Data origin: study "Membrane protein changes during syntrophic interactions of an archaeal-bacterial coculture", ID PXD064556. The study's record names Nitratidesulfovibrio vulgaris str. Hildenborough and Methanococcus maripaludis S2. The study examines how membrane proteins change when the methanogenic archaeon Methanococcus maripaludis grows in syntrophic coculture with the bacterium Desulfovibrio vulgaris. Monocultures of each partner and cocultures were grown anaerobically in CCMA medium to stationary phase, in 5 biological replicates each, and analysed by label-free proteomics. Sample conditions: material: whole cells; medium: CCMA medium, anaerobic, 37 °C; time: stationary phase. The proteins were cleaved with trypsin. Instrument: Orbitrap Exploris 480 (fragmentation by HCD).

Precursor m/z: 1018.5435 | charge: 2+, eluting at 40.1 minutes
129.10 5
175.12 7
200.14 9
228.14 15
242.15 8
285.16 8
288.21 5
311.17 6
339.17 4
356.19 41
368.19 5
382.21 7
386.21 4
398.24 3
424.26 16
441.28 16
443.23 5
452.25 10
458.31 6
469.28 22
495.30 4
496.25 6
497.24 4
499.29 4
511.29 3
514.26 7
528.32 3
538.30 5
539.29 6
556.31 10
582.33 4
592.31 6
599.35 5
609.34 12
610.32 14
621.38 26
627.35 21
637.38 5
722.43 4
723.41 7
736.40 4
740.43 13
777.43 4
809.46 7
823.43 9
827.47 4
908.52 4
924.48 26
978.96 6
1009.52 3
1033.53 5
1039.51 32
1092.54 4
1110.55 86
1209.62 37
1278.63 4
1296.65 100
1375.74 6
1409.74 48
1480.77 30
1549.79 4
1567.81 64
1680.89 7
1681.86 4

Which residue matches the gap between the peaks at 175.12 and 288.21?
Difference 113.09, in line with leucine or isoleucine (L/I) (residue mass 113.08).

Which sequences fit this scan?
AGINISALSVADTSDYGILR
Confidence: high, 99%

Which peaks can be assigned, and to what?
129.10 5 unknown
175.12 7 y1
200.14 9 int(IN-CO)
228.14 15 int(IN)
242.15 8 b3
285.16 8 int(GIN)
288.21 5 y2
311.17 6 unknown
339.17 4 b4-NH3
356.19 41 b4
368.19 5 unknown
382.21 7 unknown
386.21 4 int(NISA)
398.24 3 int(GINI)
424.26 16 unknown
441.28 16 y4-NH3
443.23 5 unknown
452.25 10 b5-NH3
458.31 6 y4
469.28 22 b5
495.30 4 unknown
496.25 6 unknown
497.24 4 unknown
499.29 4 unknown
511.29 3 unknown
514.26 7 unknown
528.32 3 a6
538.30 5 b6-H2O
539.29 6 b6-NH3
556.31 10 b6
582.33 4 unknown
592.31 6 unknown
599.35 5 a7
609.34 12 b7-H2O
610.32 14 b7-NH3
621.38 26 y5
627.35 21 b7
637.38 5 unknown
722.43 4 b8-H2O
723.41 7 b8-NH3
736.40 4 y6
740.43 13 b8
777.43 4 unknown
809.46 7 b9-H2O
823.43 9 y7
827.47 4 b9
908.52 4 b10-H2O
924.48 26 y8
978.96 6 unknown
1009.52 3 unknown
1033.53 5 unknown
1039.51 32 y9
1092.54 4 y10-H2O
1110.55 86 y10
1209.62 37 y11
1278.63 4 y12-H2O
1296.65 100 y12
1375.74 6 unknown
1409.74 48 y13
1480.77 30 y14
1549.79 4 y15-H2O
1567.81 64 y15
1680.89 7 y16
1681.86 4 unknown

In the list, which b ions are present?
b3, b4, b5, b6, b7, b8 and b9.

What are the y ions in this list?
y1, y2, y4, y5, y6, y7, y8, y9, y10, y11, y12, y13, y14, y15 and y16.

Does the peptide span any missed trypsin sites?
Zero.

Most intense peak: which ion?
m/z 1296.65 is y12: the last 12 residues (SVADTSDYGILR), charge 1+.